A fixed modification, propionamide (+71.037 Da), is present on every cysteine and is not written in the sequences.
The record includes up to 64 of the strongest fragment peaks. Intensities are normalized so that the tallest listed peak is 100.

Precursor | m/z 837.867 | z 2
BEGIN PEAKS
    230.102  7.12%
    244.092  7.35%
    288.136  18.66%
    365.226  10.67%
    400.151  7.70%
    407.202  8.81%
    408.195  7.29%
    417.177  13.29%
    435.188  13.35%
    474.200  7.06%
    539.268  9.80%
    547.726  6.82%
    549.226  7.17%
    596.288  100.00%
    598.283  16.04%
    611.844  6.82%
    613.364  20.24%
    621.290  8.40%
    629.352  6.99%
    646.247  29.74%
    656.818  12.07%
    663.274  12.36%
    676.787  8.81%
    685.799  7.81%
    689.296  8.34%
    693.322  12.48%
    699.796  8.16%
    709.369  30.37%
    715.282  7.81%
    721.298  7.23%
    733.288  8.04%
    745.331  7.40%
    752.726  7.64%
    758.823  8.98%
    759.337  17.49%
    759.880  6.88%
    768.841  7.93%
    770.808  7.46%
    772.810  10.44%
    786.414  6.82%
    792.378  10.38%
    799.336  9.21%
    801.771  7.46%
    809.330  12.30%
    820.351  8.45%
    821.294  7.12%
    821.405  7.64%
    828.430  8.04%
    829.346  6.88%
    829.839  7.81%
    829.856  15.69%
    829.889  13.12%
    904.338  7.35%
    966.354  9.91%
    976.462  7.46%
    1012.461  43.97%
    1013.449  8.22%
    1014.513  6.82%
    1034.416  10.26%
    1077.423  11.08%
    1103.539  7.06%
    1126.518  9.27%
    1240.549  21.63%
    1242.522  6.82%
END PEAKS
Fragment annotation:
| m/z | ion |
|---|---|
| 244.092 | internal EN |
| 288.136 | b3-H2O |
| 417.177 | b4-H2O |
| 435.188 | b4 |
| 474.200 | internal CEIG |
| 539.268 | y4 |
| 549.226 | b5 |
| 596.288 | y5 |
| 646.247 | b6-NH3 |
| 663.274 | b6 |
| 676.787 | y11-NH3++ |
| 709.369 | y6 |
| 758.823 | y12++ |
| 829.346 | prec-NH3++ |
| 966.354 | b8 |
| 1012.461 | y8 |
| 1126.518 | y9 |
| 1240.549 | y10 |
Rank 1: ASFENNCEIGCFAK - 0.99
PTMs: only the fixed ones
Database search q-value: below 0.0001
Source protein: Eukaryotic translation initiation factor 6 (EIF6, P56537)
Protein's organism: Homo sapiens
Observed mass: 1673.719 Da

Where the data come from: The sample was obtained from Homo sapiens. Recorded for this sample: material: cerebral cortex; clinical group: Alzheimer disease; extract: sarkosyl-insoluble fraction. Proteolysis was carried out with trypsin. The instrument used was timsTOF Pro.